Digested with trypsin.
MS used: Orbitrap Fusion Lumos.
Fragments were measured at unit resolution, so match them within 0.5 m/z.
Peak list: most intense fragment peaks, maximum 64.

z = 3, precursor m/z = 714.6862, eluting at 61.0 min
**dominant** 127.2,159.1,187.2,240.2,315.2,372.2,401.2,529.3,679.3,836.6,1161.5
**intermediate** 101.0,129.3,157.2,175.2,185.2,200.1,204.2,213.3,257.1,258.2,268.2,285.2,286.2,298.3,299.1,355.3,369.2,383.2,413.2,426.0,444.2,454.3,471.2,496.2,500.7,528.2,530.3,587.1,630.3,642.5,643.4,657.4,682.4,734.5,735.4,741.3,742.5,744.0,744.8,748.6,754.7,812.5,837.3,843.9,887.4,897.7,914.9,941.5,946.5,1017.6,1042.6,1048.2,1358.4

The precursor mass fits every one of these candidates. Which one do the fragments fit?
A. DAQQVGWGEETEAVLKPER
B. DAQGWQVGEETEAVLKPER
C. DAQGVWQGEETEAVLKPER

Choose C, DAQGVWQGEETEAVLKPER. The b and y ion matches total 13 for A, 14 for B and 16 for C.

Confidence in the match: 0.99
Fragment ions: y1 = 175.2 | y3 = 401.2 | y4 = 529.3 | y5 = 642.5 | y7 = 812.5 | y8 = 941.5 | y9 = 1042.6 | y12++ = 679.3 | y13+++ = 496.2 | y14++ = 836.6 | y16++ = 914.9 | b2 = 187.2 | b3 = 315.2 | b4 = 372.2 | b5 = 471.2 | b6 = 657.4 | y1-H2O = 157.2 | y3-H2O = 383.2 | y13-H2O++ = 734.5 | b5-NH3 = 454.3 | immonium W = 159.1 | y4 iso1 = 530.3 | y5 iso1 = 643.4